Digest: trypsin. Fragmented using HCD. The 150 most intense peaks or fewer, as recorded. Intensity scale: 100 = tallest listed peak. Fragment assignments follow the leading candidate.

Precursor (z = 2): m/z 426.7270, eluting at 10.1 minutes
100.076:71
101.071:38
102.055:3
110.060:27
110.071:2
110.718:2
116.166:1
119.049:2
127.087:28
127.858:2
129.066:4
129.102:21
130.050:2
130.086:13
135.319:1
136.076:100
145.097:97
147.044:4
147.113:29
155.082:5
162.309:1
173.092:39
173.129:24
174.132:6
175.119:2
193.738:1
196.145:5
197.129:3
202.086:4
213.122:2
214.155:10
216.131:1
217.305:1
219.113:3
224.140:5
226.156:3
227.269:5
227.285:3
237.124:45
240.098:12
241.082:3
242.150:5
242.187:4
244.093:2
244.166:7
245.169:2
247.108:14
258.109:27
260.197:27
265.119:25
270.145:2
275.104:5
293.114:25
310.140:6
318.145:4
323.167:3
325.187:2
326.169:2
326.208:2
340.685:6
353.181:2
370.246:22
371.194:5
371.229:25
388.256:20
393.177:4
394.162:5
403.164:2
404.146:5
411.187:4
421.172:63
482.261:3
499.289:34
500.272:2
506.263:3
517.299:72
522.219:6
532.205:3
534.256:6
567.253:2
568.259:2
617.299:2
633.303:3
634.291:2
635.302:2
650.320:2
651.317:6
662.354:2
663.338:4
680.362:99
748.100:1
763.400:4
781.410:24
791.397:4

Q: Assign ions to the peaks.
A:
* 147.113 = y1 +K
* 260.197 = y2 +I
* 388.256 = y3 +Q
* 517.299 = y4 +E
* 680.362 = y5 +Y
* 340.685 = y5^2
* 781.410 = y6 +T
* 173.092 = b2 +AT
* 129.102 = y1-18
* 130.086 = y1-17
* 242.187 = y2-18
* 370.246 = y3-18
* 371.229 = y3-17
* 499.289 = y4-18
* 500.272 = y4-17
* 662.354 = y5-18
* 663.338 = y5-17
* 763.400 = y6-18
* 155.082 = b2-18
* 318.145 = b3-18
* 145.097 = a2
* 214.155 = QI-28 internal
* 237.124 = TY-28 internal
* 240.098 = EQ-18 internal
* 242.150 = QI internal
* 247.108 = TY-18 internal
* 258.109 = EQ internal
* 265.119 = TY internal
* 275.104 = YE-18 internal
* 293.114 = YE internal
* 353.181 = EQI-18 internal
* 371.194 = EQI internal
* 394.162 = TYE internal
* 403.164 = YEQ-18 internal
* 421.172 = YEQ internal
* 522.219 = TYEQ internal
* 534.256 = YEQI internal
* 101.071 = imm(Q)
* 102.055 = imm(E)
* 136.076 = imm(Y)

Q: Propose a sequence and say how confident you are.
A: ATYEQIK (confidence 99%)